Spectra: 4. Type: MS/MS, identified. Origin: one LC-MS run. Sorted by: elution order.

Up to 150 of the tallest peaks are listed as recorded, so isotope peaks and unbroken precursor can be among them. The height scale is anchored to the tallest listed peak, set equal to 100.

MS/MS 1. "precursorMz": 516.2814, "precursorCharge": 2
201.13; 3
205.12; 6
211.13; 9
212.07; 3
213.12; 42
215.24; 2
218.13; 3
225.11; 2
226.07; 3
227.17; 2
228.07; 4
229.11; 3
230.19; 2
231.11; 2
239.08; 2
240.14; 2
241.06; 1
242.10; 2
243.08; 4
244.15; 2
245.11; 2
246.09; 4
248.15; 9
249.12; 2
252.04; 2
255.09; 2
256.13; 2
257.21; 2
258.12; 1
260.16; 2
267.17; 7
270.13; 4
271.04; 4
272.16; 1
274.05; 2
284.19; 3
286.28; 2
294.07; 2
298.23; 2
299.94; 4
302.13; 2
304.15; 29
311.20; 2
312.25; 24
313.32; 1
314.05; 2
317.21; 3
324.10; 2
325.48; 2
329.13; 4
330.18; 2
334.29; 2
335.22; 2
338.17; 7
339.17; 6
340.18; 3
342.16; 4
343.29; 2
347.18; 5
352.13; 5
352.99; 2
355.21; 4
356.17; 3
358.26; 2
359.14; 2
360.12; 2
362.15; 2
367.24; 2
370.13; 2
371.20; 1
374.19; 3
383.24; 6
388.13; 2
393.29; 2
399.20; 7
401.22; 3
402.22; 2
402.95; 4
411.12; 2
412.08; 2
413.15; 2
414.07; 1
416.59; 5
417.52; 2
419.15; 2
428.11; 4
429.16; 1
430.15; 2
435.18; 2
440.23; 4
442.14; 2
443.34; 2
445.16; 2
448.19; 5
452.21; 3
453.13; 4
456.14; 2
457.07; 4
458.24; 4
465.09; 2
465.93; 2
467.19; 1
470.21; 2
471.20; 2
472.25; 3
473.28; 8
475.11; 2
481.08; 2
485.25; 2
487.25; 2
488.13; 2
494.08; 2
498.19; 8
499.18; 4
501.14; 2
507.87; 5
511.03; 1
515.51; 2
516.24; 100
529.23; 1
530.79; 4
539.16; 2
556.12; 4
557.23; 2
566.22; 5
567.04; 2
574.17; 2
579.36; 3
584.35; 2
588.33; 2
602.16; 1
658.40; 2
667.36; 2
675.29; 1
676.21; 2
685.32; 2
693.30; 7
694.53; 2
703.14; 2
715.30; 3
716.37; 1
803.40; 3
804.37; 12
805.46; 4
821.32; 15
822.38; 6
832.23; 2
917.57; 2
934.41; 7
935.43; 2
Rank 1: PIQNMTVTK
P(correct): 0.99
Peak annotations: b2 211.13; y2 248.15; a3 311.20; y3-H2O 329.13; b3 339.17; y3 347.18; b4-H2O 435.18; y4 448.19; b4 453.13; b5-H2O 566.22; b5-H2O 13C 567.04; y5 579.36; y6-H2O 675.29; b6 685.32; y6 693.30; y7-H2O 803.40; y7-NH3 804.37; y7-NH3 13C 805.46; y7 821.32; y7 13C 822.38; y8 934.41; y8 13C 935.43

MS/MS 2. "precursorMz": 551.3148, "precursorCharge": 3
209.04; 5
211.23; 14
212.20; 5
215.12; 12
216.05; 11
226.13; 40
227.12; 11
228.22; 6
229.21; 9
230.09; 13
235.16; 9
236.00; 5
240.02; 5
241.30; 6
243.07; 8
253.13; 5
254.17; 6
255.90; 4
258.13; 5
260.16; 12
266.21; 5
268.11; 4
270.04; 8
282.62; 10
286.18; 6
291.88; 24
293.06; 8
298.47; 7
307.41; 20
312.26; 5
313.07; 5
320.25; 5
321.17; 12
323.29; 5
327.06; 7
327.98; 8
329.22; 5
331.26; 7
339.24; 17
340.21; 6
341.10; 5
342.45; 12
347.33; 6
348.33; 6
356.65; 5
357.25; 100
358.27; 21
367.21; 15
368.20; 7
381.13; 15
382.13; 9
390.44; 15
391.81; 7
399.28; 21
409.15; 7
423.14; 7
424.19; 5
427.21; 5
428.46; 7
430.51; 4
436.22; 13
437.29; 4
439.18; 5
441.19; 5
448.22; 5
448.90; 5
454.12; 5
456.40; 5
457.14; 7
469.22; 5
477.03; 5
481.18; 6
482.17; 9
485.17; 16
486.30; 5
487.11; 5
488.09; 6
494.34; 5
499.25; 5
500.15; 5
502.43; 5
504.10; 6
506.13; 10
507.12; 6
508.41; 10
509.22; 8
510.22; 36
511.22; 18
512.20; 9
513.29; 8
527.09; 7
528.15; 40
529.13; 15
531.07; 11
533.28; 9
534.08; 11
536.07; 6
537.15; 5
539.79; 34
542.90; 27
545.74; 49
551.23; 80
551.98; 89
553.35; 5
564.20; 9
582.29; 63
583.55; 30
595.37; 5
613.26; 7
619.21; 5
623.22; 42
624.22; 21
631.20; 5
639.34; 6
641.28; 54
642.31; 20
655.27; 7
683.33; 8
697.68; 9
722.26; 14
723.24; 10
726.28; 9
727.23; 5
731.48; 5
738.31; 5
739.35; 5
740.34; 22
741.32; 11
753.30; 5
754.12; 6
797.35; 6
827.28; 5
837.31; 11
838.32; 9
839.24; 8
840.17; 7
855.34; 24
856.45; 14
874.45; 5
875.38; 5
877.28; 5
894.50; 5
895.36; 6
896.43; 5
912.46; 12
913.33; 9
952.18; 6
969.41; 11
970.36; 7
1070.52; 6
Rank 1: EAK(+70.04)ELVDNTPKPLK
P(correct): 0.90
Peak annotations: y2 260.16; b5^2 321.17; y3 357.25; y3 13C 358.27; b3-H2O 381.13; y7^2 or b3 399.28; y4 or b8^2 485.17; y9^2 506.13; b4-H2O 510.22; b4 528.15; b4 13C 529.13; y5 582.29; b5-H2O 623.22; b5 641.28; b5 13C 642.31; y6 683.33; y12^2 726.28; b6 740.34; b6 13C 741.32; y7 797.35; b7-H2O 837.31; b7 855.34; b7 13C 856.45; y8 912.46; y8 13C 913.33; b8 969.41; b8 13C 970.36; b9 1070.52

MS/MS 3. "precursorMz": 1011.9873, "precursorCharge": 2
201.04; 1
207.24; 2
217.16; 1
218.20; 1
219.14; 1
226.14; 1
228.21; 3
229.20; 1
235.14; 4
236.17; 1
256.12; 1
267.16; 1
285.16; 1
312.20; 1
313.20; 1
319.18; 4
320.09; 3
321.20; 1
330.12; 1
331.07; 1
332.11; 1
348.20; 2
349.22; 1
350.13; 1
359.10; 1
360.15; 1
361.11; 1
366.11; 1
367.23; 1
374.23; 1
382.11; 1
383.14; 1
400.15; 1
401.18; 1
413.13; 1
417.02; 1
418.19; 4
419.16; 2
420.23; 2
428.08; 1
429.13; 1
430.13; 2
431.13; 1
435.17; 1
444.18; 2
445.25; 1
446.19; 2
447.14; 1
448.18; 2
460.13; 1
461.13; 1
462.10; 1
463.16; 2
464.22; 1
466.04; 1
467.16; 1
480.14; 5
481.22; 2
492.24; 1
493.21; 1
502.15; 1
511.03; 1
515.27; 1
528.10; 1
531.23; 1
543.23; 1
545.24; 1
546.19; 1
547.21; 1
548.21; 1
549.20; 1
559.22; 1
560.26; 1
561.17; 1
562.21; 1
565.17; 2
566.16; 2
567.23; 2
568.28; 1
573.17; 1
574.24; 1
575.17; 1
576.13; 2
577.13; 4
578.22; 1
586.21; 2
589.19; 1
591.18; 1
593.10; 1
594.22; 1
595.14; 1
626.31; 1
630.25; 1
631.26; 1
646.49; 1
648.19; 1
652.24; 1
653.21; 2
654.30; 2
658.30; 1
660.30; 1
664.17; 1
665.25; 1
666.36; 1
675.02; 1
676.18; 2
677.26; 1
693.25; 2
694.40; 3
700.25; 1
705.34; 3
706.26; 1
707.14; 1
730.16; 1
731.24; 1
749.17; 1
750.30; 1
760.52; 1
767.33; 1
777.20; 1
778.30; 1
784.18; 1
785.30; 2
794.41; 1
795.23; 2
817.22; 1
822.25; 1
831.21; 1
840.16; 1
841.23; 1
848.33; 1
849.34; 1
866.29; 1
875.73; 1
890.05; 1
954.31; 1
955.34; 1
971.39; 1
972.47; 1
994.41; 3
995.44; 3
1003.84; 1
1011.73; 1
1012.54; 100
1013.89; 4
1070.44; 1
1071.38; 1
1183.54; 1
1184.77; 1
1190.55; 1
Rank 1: DTGGSQFFIVHEPQPHLN
P(correct): 0.99
Peak annotations: b2 217.16; b3-H2O 256.12; b4 331.07; y3 383.14; b5-H2O 400.15; b5 418.19; y4 480.14; y4 13C 481.22; b6-H2O 528.10; b6 546.19; a7 665.25; b7-NH3 676.18; b7 693.25; y6 705.34; y6 13C 706.26; b8-H2O 822.25; b8 840.16; y8 971.39; y9 1070.44; y10 1183.54

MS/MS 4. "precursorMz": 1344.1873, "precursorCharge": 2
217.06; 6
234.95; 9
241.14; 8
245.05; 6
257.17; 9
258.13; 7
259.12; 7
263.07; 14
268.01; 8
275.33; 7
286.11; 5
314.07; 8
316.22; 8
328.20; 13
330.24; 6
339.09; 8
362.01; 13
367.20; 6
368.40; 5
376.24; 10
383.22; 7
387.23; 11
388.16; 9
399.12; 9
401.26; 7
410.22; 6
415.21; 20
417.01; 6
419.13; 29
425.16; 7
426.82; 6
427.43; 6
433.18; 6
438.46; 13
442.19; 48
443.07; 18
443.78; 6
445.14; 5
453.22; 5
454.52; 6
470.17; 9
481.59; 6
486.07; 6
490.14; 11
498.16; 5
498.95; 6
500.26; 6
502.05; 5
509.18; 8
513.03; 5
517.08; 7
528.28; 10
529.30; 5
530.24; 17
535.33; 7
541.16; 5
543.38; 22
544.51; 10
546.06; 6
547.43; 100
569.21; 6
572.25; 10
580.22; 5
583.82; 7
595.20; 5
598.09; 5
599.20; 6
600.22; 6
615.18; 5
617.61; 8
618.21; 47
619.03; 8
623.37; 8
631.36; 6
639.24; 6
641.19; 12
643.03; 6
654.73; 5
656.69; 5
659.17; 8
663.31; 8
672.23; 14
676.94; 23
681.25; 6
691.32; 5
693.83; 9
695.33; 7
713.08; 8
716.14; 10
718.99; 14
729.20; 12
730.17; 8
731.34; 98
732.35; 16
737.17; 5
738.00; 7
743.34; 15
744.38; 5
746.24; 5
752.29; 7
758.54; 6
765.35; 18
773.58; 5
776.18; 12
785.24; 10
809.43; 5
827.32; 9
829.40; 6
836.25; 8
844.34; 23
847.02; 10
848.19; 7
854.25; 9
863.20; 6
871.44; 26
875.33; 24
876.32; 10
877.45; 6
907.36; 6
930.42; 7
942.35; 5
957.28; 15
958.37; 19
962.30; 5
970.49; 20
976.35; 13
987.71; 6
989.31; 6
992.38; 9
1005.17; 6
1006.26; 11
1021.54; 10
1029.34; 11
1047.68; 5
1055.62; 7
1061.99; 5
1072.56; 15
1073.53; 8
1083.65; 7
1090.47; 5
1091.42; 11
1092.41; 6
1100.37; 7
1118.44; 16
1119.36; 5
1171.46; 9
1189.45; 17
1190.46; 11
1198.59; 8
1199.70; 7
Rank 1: N(+0.98)FIGDEPFAVLLGDDIVQAETPGLR
P(correct): 0.98
Peak annotations: b2-H2O 245.05; b2 263.07; b3 376.24; b4-H2O 415.21; y4-NH3 425.16; b4 433.18; y4 442.19; y4 13C 443.07; b5-H2O 530.24; y5 543.38; y5 13C 544.51; b6-H2O 659.17; y6 672.23; y7 743.34; y7 13C 744.38; y8 871.44; y9 970.49; b9 992.38; y10 1083.65; b10 1091.42; b10 13C 1092.41; y11 1198.59; y11 13C 1199.70

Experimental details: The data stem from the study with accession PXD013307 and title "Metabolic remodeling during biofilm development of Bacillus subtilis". Material from Bacillus subtilis subsp. subtilis NCIB 3610 = ATCC 6051 = DSM 10 was analysed. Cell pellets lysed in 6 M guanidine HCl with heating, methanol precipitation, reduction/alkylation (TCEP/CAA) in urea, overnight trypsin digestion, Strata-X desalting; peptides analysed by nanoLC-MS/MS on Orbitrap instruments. The sample: strain: NCIB 3610; material: pellicle biofilm cells; time: 28 h. Enzyme: trypsin. Peptides were fragmented with HCD. Expect fragment mass errors of up to 0.5 m/z.